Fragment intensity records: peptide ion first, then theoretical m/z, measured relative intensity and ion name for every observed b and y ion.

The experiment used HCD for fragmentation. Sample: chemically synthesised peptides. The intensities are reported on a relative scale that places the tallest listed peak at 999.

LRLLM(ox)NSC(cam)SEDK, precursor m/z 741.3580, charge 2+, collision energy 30
147.1128,693 y1
262.1397,999 y2
270.1924,161 b2
391.1823,77 y3
422.7391,49 b7++
478.2144,264 y4
496.3606,234 b4
638.2450,52 y5
643.3960,67 b5
668.3052,98 b11++
725.2770,166 y6
757.4389,70 b6
839.3199,182 y7
844.4709,158 b7
1004.5016,180 b8
1091.5336,77 b9
1212.5236,80 y10
1220.5762,349 b10
1335.6031,364 b11

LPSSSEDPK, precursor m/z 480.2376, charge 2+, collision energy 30
147.1128,104 y1
211.1441,107 b2
244.1656,999 y2
298.1761,46 b3
423.6956,496 y8++
575.2672,61 y5
662.2991,84 y6
716.3098,355 b7
749.3312,220 y7
846.3840,162 y8

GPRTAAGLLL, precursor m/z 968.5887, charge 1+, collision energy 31
311.1826,752 b3
412.2303,401 b4
483.2674,305 b5
554.3045,275 b6
611.3260,211 b7
724.4100,300 b8
814.5145,470 y8
837.4941,999 b9

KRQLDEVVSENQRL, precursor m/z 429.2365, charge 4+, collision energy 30
132.1019,62 y1
208.6344,10 y3++
263.6766,9 b4++
265.6559,36 y4++
285.2033,11 b2
288.2030,124 y2
321.1901,114 b5++
330.1772,8 y5++
352.5330,27 b9+++
373.6932,9 y6++
385.7114,319 b6++
416.2616,283 y3
423.2274,23 y7++
435.2456,999 b7++
484.7798,241 b8++
526.3460,30 b4
528.2958,110 b9++
530.3045,597 y4
592.8171,48 b10++
649.8386,10 b11++
659.3471,112 y5
715.3677,6 y12++
746.3792,131 y6
770.4155,133 b6
869.4839,154 b7
968.5524,15 b8

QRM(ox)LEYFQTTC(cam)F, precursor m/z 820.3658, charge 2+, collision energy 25
326.1169,999 y2
427.1646,305 y3
492.7340,64 b7++
528.2123,178 y4
556.7633,252 b8++
607.2872,190 b9++
656.2708,84 y5
674.3290,290 b5
837.3923,311 b6
966.4026,55 y7
984.4608,331 b7
1112.5193,372 b8
1213.5670,216 b9
1314.6147,370 b10

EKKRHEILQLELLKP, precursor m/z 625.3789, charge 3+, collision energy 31
116.0706,645 y1
244.1656,204 y2
340.2036,111 b5++
461.2669,61 b7++
517.8089,89 b8++
581.8382,215 b9++
638.3802,315 b10++
702.9016,999 b11++
759.4435,900 b12++
815.9856,777 b13++
880.0331,47 b14++
921.5265,76 b7
1404.7958,45 b11
1517.8799,47 b12